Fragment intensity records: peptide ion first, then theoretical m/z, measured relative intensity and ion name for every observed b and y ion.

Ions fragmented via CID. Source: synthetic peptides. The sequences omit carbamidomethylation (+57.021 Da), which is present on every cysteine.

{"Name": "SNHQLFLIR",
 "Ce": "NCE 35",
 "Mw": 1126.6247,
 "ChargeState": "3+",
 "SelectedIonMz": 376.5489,
 "ions": [[144.605,1,"y2++"],[170.074,1,"b3++"],[175.119,2,"y1"],[201.147,7,"y3++"],[202.082,1,"b2"],[234.104,1,"b4++"],[274.681,19,"y4++"],[288.203,32,"y2"],[290.646,21,"b5++"],[331.223,2,"y5++"],[339.141,1,"b3"],[364.180,36,"b6++"],[395.253,1,"y6++"],[401.287,100,"y3"],[420.722,16,"b7++"],[463.782,8,"y7++"],[467.200,4,"b4"],[477.264,1,"b8++"],[520.804,4,"y8++"],[548.355,38,"y4"],[580.284,12,"b5"],[661.440,1,"y5"],[727.352,5,"b6"],[840.436,1,"b7"]]}

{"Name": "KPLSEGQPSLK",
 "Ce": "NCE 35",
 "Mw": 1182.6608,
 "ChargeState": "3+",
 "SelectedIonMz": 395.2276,
 "ions": [[147.113,1,"y1"],[170.123,1,"b3++"],[174.118,1,"y3++"],[213.639,1,"b4++"],[222.644,28,"y4++"],[226.155,5,"b2"],[260.197,1,"y2"],[278.160,3,"b5++"],[286.674,1,"y5++"],[306.671,6,"b6++"],[315.184,12,"y6++"],[339.239,7,"b3"],[347.229,4,"y3"],[370.701,70,"b7++"],[379.706,2,"y7++"],[419.227,1,"b8++"],[423.222,2,"y8++"],[426.271,5,"b4"],[444.282,100,"y4"],[462.743,2,"b9++"],[479.764,2,"y9++"],[519.285,1,"b10++"],[528.290,1,"y10++"],[555.314,8,"b5"],[572.340,2,"y5"],[612.335,13,"b6"],[629.362,8,"y6"],[740.394,9,"b7"],[758.404,1,"y7"],[924.479,1,"b9"]]}

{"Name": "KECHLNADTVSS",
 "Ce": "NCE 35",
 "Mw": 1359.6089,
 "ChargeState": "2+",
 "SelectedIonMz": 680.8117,
 "ions": [[258.145,1,"b2"],[292.150,2,"y3"],[393.198,1,"y4"],[418.175,2,"b3"],[427.203,2,"b7++"],[472.228,2,"y9++"],[484.716,7,"b8++"],[508.225,3,"y5"],[535.240,16,"b9++"],[555.234,10,"b4"],[579.262,10,"y6"],[584.774,100,"b10++"],[616.764,9,"y11++"],[628.290,81,"b11++"],[668.318,27,"b5"],[693.305,3,"y7"],[782.361,7,"b6"],[806.389,4,"y8"],[853.398,11,"b7"],[943.448,1,"y9"],[968.425,21,"b8"],[1069.473,7,"b9"],[1103.479,2,"y10"],[1168.542,9,"b10"],[1232.521,3,"y11"]]}

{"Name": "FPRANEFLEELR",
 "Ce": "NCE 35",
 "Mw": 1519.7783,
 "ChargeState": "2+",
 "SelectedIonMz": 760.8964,
 "ions": [[245.128,1,"b2"],[288.203,62,"y2"],[358.180,1,"b6++"],[401.230,7,"b3"],[417.246,22,"y3"],[431.714,1,"b7++"],[468.245,1,"y7++"],[472.267,2,"b4"],[488.256,1,"b8++"],[525.267,1,"y8++"],[546.288,6,"y4"],[552.777,3,"b9++"],[560.785,1,"y9++"],[586.310,7,"b5"],[617.299,3,"b10++"],[638.836,40,"y10++"],[659.372,9,"y5"],[687.362,16,"y11++"],[715.352,38,"b6"],[806.441,42,"y6"],[862.421,10,"b7"],[935.483,7,"y7"],[975.505,16,"b8"],[1049.526,11,"y8"],[1104.547,48,"b9"],[1120.563,42,"y9"],[1233.590,100,"b10"],[1276.664,1,"y10"],[1346.674,19,"b11"],[1373.717,1,"y11"]]}

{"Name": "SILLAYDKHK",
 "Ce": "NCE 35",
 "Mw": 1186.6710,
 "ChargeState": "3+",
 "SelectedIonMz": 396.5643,
 "ions": [[142.589,1,"y2++"],[147.113,1,"y1"],[201.123,11,"b2"],[206.637,1,"y3++"],[264.150,1,"y4++"],[284.172,1,"y2"],[314.207,1,"b3"],[345.682,1,"y5++"],[381.201,1,"y6++"],[412.267,1,"y3"],[427.292,1,"b4"],[437.743,6,"y7++"],[452.761,1,"b8++"],[494.285,100,"y8++"],[498.329,1,"b5"],[521.290,1,"b9++"],[527.294,1,"y4"],[550.827,1,"y9++"],[661.392,1,"b6"],[690.357,1,"y5"],[761.394,1,"y6"],[776.419,1,"b7"],[874.478,1,"y7"],[904.514,1,"b8"]]}

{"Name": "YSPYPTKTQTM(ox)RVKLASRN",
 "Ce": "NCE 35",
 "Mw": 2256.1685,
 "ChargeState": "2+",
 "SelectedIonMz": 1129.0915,
 "ions": [[348.155,1,"b3"],[447.231,4,"y4"],[511.219,1,"b4"],[560.315,2,"y5"],[608.271,1,"b5"],[660.364,1,"y11++"],[688.410,7,"y6"],[735.856,1,"b12++"],[774.936,1,"y13++"],[787.478,7,"y7"],[837.414,3,"b7"],[849.438,1,"b14++"],[873.986,6,"y15++"],[905.980,7,"b15++"],[938.462,5,"b8"],[941.498,6,"b16++"],[943.580,7,"y8"],[955.517,9,"y16++"],[985.014,2,"b17++"],[1004.044,12,"y17++"],[1047.560,8,"y18++"],[1063.065,100,"b18++"],[1066.520,53,"b9"],[1090.615,50,"y9"],[1167.568,1,"b10"],[1191.663,1,"y10"],[1314.604,1,"b11"],[1319.721,1,"y11"],[1420.769,2,"y12"],[1470.705,6,"b12"],[1548.864,1,"y13"],[1569.773,3,"b13"],[1649.911,3,"y14"],[1697.868,1,"b14"],[1746.964,2,"y15"],[1810.952,2,"b15"],[1881.989,1,"b16"]]}

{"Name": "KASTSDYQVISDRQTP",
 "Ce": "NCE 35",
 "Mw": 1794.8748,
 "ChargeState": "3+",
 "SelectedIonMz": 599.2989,
 "ions": [[200.139,1,"b2"],[217.118,1,"y2"],[238.129,1,"b5++"],[251.143,1,"y4++"],[287.171,1,"b3"],[345.177,1,"y3"],[352.172,1,"y6++"],[377.174,1,"b7++"],[388.219,1,"b4"],[408.714,2,"y7++"],[441.204,3,"b8++"],[458.248,1,"y8++"],[475.251,1,"b5"],[490.738,7,"b9++"],[501.278,1,"y4"],[547.280,7,"b10++"],[590.278,3,"b6"],[590.796,4,"b11++"],[616.305,2,"y5"],[648.309,1,"b12++"],[703.337,8,"y6"],[726.360,3,"b13++"],[753.341,1,"b7"],[755.363,1,"y13++"],[790.389,13,"b14++"],[816.421,4,"y7"],[834.397,1,"y15++"],[840.913,100,"b15++"],[881.400,4,"b8"],[915.489,1,"y8"],[980.468,8,"b9"],[1043.548,1,"y9"],[1093.552,1,"b10"],[1180.584,1,"b11"],[1206.611,1,"y10"],[1295.611,1,"b12"]]}

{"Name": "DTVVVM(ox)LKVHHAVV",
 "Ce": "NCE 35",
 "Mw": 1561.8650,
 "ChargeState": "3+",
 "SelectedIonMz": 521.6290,
 "ions": [[213.129,1,"y4++"],[217.082,4,"b2"],[217.155,4,"y2"],[288.192,1,"y3"],[316.150,2,"b3"],[395.240,1,"y7++"],[415.219,2,"b4"],[425.251,1,"y4"],[501.289,2,"b9++"],[562.310,1,"y5"],[569.818,1,"b10++"],[574.834,10,"y10++"],[624.368,46,"y11++"],[638.348,1,"b11++"],[661.323,1,"b6"],[661.378,1,"y6"],[673.866,26,"b12++"],[673.902,26,"y12++"],[723.400,100,"b13++"],[774.407,1,"b7"],[789.473,1,"y7"],[902.502,1,"b8"],[902.557,1,"y8"],[1001.570,1,"b9"],[1049.592,1,"y9"],[1138.629,1,"b10"],[1148.661,1,"y10"]]}

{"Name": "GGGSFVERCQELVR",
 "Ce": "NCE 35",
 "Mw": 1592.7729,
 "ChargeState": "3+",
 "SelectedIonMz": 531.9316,
 "ions": [[172.072,2,"b3"],[175.119,2,"y1"],[194.139,1,"y3++"],[259.104,12,"b4"],[274.187,7,"y2"],[322.690,2,"y5++"],[387.271,22,"y3"],[395.696,7,"b8++"],[402.705,1,"y6++"],[406.172,21,"b5"],[475.711,9,"b9++"],[480.756,39,"y7++"],[505.241,21,"b6"],[516.314,21,"y4"],[539.740,2,"b10++"],[545.277,68,"y8++"],[594.811,100,"y9++"],[604.262,18,"b11++"],[634.283,6,"b7"],[644.373,10,"y5"],[660.804,9,"b12++"],[668.346,86,"y10++"],[710.338,8,"b13++"],[711.862,35,"y11++"],[740.372,52,"y12++"],[768.883,1,"y13++"],[790.384,2,"b8"],[804.403,7,"y6"],[950.415,1,"b9"],[960.504,1,"y7"],[1078.474,1,"b10"]]}

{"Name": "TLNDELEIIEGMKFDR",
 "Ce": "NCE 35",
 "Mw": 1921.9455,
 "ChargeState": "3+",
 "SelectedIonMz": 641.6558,
 "ions": [[215.139,3,"b2"],[219.111,1,"y3++"],[283.158,1,"y4++"],[290.146,1,"y2"],[329.182,1,"b3"],[348.679,1,"y5++"],[377.189,1,"y6++"],[437.214,1,"y3"],[444.209,1,"b4"],[498.253,1,"y8++"],[554.795,2,"y9++"],[565.309,1,"y4"],[573.251,1,"b5"],[619.316,4,"y10++"],[675.858,6,"y11++"],[686.336,1,"b6"],[696.350,1,"y5"],[740.379,4,"y12++"],[753.371,1,"y6"],[797.893,10,"y13++"],[815.378,1,"b7"],[817.411,1,"b14++"],[854.914,100,"y14++"],[874.924,1,"b15++"],[882.414,1,"y7"],[911.456,1,"y15++"],[928.462,1,"b8"],[995.498,1,"y8"],[1041.546,1,"b9"],[1108.582,1,"y9"],[1170.589,1,"b10"],[1227.610,1,"b11"],[1358.651,1,"b12"]]}

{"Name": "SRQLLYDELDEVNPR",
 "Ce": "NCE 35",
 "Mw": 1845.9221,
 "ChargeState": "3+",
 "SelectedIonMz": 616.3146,
 "ions": [[175.119,1,"y1"],[243.145,1,"y4++"],[244.140,2,"b2"],[272.172,43,"y2"],[299.687,1,"b5++"],[307.666,1,"y5++"],[365.180,4,"y6++"],[372.199,2,"b3"],[381.219,3,"b6++"],[386.215,79,"y3"],[421.722,10,"y7++"],[438.732,2,"b7++"],[485.283,65,"y4"],[486.243,21,"y8++"],[503.254,20,"b8++"],[543.757,10,"y9++"],[559.796,84,"b9++"],[598.367,27,"b5"],[614.326,1,"y5"],[625.288,7,"y10++"],[681.830,71,"y11++"],[729.353,84,"y6"],[731.365,100,"b12++"],[761.430,18,"b6"],[788.386,93,"b13++"],[802.402,1,"y13++"],[836.912,4,"b14++"],[842.437,14,"y7"],[876.457,6,"b7"],[971.479,8,"y8"],[1005.500,15,"b8"],[1086.506,3,"y9"],[1118.584,4,"b9"],[1233.611,1,"b10"],[1249.570,1,"y10"],[1362.654,1,"y11"],[1461.722,1,"b12"]]}

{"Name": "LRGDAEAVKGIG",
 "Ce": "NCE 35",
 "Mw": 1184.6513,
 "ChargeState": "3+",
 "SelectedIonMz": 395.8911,
 "ions": [[164.111,1,"b3++"],[189.123,1,"y2"],[221.624,2,"b4++"],[237.158,7,"y5++"],[246.145,6,"y3"],[257.143,6,"b5++"],[270.192,1,"b2"],[272.676,45,"y6++"],[321.664,57,"b6++"],[327.214,1,"b3"],[337.198,3,"y7++"],[357.182,48,"b7++"],[372.716,2,"y8++"],[374.240,25,"y4"],[406.717,14,"b8++"],[442.241,4,"b4"],[470.764,13,"b9++"],[473.308,57,"y5"],[499.275,7,"b10++"],[513.278,15,"b5"],[536.791,1,"y11++"],[544.345,58,"y6"],[555.817,100,"b11++"],[642.321,25,"b6"],[673.388,1,"y7"],[713.358,8,"b7"],[744.425,1,"y8"],[812.426,6,"b8"],[859.452,1,"y9"]]}